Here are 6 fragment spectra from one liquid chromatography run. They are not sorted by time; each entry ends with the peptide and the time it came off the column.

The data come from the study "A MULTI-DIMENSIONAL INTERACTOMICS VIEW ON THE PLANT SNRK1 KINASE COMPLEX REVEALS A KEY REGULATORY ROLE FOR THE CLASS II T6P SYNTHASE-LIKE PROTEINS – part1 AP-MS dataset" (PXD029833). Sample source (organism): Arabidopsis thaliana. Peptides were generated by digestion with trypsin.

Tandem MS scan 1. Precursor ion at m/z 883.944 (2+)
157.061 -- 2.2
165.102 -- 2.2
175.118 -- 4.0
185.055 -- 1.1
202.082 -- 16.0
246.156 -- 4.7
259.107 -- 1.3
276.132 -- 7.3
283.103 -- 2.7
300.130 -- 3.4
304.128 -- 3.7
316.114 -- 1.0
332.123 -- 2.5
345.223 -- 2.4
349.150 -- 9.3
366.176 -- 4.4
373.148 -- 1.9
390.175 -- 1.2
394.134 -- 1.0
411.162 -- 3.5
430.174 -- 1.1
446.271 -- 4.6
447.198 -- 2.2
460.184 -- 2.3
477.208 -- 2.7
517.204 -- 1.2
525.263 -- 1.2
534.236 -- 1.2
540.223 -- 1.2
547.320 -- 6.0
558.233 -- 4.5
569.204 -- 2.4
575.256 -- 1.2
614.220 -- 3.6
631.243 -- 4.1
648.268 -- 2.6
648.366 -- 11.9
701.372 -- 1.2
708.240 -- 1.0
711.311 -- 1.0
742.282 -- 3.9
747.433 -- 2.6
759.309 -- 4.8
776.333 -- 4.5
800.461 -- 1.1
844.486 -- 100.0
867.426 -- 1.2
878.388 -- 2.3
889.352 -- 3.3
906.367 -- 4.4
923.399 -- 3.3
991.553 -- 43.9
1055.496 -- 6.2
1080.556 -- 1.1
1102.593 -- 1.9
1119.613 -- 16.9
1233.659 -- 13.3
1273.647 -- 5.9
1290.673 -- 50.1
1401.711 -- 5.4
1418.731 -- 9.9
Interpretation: SNFQGNQFPVTTTVAR (confidence 99%)
Identified fragments:
175.12  y1
185.06  b2-NH3
202.08  b2
246.16  y2
276.13  int. FQ
300.13  int. QGN
332.12  b3-NH3
345.22  y3
349.15  b3
390.18  int. NFQ
446.27  y4
447.20  int. NFQG
460.18  b4-NH3
477.21  b4
517.20  b5-NH3
547.32  y5
631.24  b6-NH3
648.27  b6
648.37  y6
747.43  y7
759.31  b7-NH3
776.33  b7
844.49  y8
906.37  b8-NH3
923.40  b8
991.55  y9
1102.59  y10-NH3
1119.61  y10
1233.66  y11
1273.65  y12-NH3
1290.67  y12
1401.71  y13-NH3
1418.73  y13
tR = 39.9 min

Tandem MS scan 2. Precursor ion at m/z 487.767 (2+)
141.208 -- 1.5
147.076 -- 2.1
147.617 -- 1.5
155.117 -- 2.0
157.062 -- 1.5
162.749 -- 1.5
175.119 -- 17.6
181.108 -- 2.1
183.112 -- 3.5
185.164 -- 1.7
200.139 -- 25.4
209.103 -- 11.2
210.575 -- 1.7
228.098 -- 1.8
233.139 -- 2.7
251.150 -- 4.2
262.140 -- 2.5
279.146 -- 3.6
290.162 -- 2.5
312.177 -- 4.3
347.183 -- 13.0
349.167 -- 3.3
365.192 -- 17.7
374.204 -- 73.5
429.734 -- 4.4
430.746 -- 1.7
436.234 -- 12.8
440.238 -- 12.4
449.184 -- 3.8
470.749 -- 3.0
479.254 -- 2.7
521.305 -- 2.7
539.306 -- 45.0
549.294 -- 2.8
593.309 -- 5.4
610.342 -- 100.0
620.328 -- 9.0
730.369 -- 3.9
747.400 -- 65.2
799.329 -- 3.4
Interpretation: NLHAVQHR (confidence 99%)
Identified fragments:
175.12  y1
181.11  int. HA-CO
200.14  a2
209.10  int. HA
251.15  int. LH
312.18  y2
347.18  b3-H2O
365.19  b3
374.20  y6 2+
430.75  y7 2+
436.23  b4
440.24  y3
479.25  precursor-NH3 2+
539.31  y4
593.31  y5-NH3
610.34  y5
730.37  y6-NH3
747.40  y6
tR = 26.2 min

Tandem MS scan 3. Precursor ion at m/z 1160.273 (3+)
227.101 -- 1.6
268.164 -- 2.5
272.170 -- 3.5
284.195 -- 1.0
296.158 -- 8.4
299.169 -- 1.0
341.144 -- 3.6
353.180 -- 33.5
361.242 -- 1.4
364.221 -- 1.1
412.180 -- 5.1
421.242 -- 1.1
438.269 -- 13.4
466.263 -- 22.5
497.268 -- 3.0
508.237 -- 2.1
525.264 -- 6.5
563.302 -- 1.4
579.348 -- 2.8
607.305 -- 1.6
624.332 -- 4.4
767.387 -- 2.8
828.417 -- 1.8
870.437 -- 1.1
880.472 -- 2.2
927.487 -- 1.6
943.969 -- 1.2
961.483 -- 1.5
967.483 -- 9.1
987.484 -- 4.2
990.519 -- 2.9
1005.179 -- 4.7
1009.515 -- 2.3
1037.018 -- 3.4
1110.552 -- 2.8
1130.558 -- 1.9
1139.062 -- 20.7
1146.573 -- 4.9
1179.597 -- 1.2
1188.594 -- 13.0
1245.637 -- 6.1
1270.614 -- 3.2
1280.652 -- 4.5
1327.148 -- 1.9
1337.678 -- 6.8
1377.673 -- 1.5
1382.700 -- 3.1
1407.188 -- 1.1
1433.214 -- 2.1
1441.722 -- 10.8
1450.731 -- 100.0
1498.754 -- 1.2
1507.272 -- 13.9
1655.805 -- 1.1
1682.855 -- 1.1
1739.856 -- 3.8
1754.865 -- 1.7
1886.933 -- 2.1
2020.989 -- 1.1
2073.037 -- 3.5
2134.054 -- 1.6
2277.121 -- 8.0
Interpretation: [-17.0265]-QAIGLLPENALVGFVSFGTQAHVHELGFSDLTK (confidence 99%)
Identified fragments:
227.10  int. PE
268.16  a3
284.20  int. IGL
296.16  b3
299.17  int. NAL
341.14  int. PEN
353.18  b4
361.24  y3
412.18  int. PENA
438.27  a5
466.26  b5
525.26  int. PENAL
563.30  y5
579.35  b6
624.33  int. PENALV
767.39  y7
870.44  y16 2+
880.47  y8
943.97  y17 2+
987.48  y18 2+
990.52  b10
1009.52  y9
1037.02  y19 2+
1110.55  y20 2+
1130.56  y21-NH3 2+
1139.06  y21 2+
1146.57  y10
1179.60  y22-H2O 2+
1188.59  y22 2+
1245.64  y11
1280.65  y24 2+
1337.68  y25 2+
1382.70  y12
1441.72  y27-H2O 2+
1450.73  y27 2+
1498.75  y28-NH3 2+
1507.27  y28 2+
1682.86  y15
1739.86  y16
1886.93  y17
2073.04  y19
2277.12  y21
tR = 46.3 min

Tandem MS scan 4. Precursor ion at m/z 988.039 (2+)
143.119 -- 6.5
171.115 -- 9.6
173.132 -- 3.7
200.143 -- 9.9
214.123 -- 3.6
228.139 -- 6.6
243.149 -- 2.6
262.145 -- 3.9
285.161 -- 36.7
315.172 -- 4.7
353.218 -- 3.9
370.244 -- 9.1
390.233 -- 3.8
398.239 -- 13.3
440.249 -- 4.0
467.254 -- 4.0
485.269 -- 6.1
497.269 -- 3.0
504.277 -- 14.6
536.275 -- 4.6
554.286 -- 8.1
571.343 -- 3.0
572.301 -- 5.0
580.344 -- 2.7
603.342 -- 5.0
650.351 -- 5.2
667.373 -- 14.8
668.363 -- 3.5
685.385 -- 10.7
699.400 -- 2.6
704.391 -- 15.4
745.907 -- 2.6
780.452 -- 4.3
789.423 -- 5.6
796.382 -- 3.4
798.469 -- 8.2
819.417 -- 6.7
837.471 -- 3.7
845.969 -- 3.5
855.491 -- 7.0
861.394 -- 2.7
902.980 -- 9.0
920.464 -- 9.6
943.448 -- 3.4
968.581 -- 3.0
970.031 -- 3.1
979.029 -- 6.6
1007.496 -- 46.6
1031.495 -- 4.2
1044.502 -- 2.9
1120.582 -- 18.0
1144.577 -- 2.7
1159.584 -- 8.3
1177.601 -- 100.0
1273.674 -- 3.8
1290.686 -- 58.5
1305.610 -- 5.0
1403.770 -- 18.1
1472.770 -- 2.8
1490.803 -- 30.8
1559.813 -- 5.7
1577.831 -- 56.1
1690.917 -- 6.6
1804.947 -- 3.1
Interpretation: AVNISSLLGISTDTVNKDK (confidence 99%)
Identified fragments:
143.12  a2
171.12  b2
370.24  a4
390.23  y3
398.24  b4
485.27  b5
504.28  y4
554.29  b6-H2O
572.30  b6
603.34  y5
667.37  b7-H2O
668.36  b7-NH3
685.39  b7
704.39  y6
745.91  y14 2+
780.45  b8-H2O
789.42  y15 2+
798.47  b8
819.42  y7
845.97  y16 2+
855.49  b9
902.98  y17 2+
920.46  y8
968.58  b10
979.03  precursor-H2O 2+
1007.50  y9
1120.58  y10
1159.58  y11-H2O
1177.60  y11
1290.69  y12
1403.77  y13
1490.80  y14
1559.81  y15-H2O
1577.83  y15
1690.92  y16
1804.95  y17
tR = 43.1 min

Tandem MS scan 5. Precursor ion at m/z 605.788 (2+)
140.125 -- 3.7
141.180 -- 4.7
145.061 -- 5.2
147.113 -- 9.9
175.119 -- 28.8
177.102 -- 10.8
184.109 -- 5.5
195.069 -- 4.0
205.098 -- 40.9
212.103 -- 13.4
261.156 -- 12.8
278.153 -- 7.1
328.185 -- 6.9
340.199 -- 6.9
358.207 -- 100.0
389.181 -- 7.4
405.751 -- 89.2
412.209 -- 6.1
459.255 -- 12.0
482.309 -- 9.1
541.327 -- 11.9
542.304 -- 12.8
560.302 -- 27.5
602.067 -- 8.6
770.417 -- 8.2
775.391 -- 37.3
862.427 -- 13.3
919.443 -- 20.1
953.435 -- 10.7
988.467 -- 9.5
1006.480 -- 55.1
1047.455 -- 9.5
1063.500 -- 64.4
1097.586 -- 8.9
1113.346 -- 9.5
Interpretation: FGSGSSQTTPNK (confidence 99%)
Identified fragments:
145.06  int. GS
147.11  y1
177.10  a2
184.11  int. PN-CO
205.10  b2
212.10  int. PN
261.16  y2
340.20  y3-H2O
358.21  y3
459.26  y4
560.30  y5
775.39  y7
862.43  y8
919.44  y9
988.47  y10-H2O
1006.48  y10
1063.50  y11
tR = 28.1 min

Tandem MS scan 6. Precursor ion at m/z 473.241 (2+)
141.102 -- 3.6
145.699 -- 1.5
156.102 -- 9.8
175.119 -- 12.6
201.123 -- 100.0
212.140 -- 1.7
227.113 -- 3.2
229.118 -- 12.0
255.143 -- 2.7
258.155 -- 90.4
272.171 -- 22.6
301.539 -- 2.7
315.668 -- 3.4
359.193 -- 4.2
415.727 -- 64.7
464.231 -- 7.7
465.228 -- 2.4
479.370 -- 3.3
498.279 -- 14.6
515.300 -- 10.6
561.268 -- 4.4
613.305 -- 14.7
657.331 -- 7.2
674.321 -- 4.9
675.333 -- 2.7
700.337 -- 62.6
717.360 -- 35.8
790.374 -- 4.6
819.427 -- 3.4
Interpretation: DISDSRPR (confidence 99%)
Identified fragments:
175.12  y1
201.12  a2
229.12  b2
255.14  y2-NH3
258.16  y4 2+
272.17  y2
315.67  y5 2+
415.73  y7 2+
464.23  precursor-H2O 2+
498.28  y4-NH3
515.30  y4
613.31  y5-NH3
700.34  y6-NH3
717.36  y6
tR = 27.3 min